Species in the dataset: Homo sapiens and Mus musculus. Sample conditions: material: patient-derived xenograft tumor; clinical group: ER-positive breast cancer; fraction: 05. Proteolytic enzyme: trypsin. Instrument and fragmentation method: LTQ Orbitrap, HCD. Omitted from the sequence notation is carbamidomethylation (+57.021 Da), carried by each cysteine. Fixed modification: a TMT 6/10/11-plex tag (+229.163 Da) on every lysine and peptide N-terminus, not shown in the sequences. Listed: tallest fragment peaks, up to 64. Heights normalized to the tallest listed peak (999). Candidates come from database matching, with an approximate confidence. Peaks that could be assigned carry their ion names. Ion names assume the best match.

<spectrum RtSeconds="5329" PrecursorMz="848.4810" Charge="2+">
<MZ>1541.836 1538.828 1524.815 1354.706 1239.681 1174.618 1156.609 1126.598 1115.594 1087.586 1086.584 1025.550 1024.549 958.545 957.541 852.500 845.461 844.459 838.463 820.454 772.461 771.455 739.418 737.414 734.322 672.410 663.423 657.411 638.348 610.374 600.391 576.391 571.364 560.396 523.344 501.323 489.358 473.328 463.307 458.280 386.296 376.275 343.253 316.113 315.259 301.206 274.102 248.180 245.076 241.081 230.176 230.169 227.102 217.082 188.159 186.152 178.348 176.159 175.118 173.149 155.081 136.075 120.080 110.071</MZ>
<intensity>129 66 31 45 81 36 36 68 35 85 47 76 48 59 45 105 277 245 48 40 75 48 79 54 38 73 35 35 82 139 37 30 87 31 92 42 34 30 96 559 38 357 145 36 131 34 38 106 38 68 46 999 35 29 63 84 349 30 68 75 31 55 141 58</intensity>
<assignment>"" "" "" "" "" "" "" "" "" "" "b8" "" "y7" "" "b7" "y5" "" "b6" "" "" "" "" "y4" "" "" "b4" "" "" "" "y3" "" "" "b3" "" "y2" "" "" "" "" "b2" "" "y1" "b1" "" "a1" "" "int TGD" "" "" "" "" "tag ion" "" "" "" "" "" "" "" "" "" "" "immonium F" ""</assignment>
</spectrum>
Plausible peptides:
1. LDLTGDLESFK - near certain
Calculated monoisotopic mass: 1694.9496 Da
Mass error: -1.3 ppm
Share of listed intensity explained: 52%
Measured neutral mass: 1694.947 Da
Specificity: one end was not made by the enzyme
Stretches of unproven order: G5-D6